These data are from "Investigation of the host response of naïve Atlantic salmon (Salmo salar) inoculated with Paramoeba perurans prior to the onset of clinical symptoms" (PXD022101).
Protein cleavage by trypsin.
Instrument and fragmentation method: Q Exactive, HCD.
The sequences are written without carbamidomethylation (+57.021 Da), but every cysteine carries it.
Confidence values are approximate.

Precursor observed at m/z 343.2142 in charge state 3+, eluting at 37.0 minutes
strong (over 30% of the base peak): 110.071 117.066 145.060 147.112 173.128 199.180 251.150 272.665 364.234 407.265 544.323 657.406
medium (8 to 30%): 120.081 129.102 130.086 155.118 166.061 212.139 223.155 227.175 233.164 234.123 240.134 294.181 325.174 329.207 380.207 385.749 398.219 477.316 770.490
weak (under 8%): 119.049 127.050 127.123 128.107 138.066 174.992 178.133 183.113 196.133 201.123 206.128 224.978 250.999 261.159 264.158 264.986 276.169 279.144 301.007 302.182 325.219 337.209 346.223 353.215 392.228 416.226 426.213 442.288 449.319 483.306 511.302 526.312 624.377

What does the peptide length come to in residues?
9 residues.

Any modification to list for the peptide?
No modifications to list.

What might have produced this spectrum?
GSLIIHLFK
Conf.: 99%

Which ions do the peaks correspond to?
- 147.112: y1
- 294.181: y2
- 407.265: y3
- 544.323: y4
- 272.665: y4^2+
- 657.406: y5
- 329.207: y5^2+
- 770.490: y6
- 385.749: y6^2+
- 442.288: y7^2+
- 145.060: b2
- 129.102: y1-H2O
- 130.086: y1-NH3
- 276.169: y2-H2O
- 526.312: y4-H2O
- 127.050: b2-H2O
- 240.134: b3-H2O
- 353.215: b4-H2O
- 302.182: b6-H2O^2+
- 117.066: a2
- 337.209: prec-H2O^3+
- 173.128: internal SL-CO
- 183.113: internal SL-H2O
- 199.180: internal LI-CO
- 201.123: internal SL
- 223.155: internal IH-CO
- 227.175: internal LI
- 233.164: internal LF-CO
- 251.150: internal IH
- 261.159: internal LF
- 364.234: internal IIH
- 398.219: internal HLF
- 477.316: internal LIIH
- 511.302: internal IHLF
- 110.071: Imm-H
- 120.081: Imm-F

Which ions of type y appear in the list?
y1, y2, y3, y4, y5, y6 and y7.

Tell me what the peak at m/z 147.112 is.
Assignment for m/z 147.112: y1, i.e. the last residue (K), charge 1+.